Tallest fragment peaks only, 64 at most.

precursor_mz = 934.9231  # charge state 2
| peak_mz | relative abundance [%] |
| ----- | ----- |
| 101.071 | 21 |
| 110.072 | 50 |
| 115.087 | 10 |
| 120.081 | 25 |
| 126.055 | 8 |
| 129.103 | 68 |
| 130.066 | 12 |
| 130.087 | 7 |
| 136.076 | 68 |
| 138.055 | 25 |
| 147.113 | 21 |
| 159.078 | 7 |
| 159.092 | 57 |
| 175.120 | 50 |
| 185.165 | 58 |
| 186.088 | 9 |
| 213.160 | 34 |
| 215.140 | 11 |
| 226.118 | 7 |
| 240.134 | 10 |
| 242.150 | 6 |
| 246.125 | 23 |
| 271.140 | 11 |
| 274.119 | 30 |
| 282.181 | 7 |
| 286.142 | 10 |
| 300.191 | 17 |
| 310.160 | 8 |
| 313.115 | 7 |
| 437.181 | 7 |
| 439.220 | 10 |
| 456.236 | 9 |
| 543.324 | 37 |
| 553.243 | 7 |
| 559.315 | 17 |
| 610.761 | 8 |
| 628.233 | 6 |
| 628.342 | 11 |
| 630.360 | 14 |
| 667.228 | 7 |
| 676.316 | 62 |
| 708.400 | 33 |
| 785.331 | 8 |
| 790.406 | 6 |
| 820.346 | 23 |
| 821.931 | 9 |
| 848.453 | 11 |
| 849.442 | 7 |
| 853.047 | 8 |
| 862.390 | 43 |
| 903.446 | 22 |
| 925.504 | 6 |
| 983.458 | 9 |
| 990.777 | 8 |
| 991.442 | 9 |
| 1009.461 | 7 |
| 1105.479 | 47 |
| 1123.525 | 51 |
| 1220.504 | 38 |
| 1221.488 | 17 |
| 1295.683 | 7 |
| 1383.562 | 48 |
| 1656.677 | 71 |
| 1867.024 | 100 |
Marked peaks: 1656.68 = y12 | 136.08 = Imm-Y | 676.32 = y5 | 185.17 = a2 | 159.09 = Imm-W | 110.07 = Imm-H | 175.12 = y1 | 1383.56 = y10 | 1105.48 = y8 | 862.39 = y6 | 1220.50 = y9 | 213.16 = b2 | 274.12 = internal-SW | 246.13 = internal-SW-28 | 820.35 = y12-17^2 | 300.19 = b3 | 456.24 = y3 | 991.44 = y7 | 610.76 = y9^2 | 785.33 = y11^2 | 282.18 = b3-18 | 437.18 = internal-SWY | 553.24 = y8^2
Sequences that fit:
* IVSWYDNEWGYSH(+57.02)R 70%
* something unlisted 30%

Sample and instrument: Organism(s): Trypanosoma brucei. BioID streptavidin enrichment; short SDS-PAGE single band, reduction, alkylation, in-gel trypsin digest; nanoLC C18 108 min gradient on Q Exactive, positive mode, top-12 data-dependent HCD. Cleavage enzyme: trypsin. These spectra were measured on Q Exactive. Charge deconvolution was applied to those fragments whose charge was readable.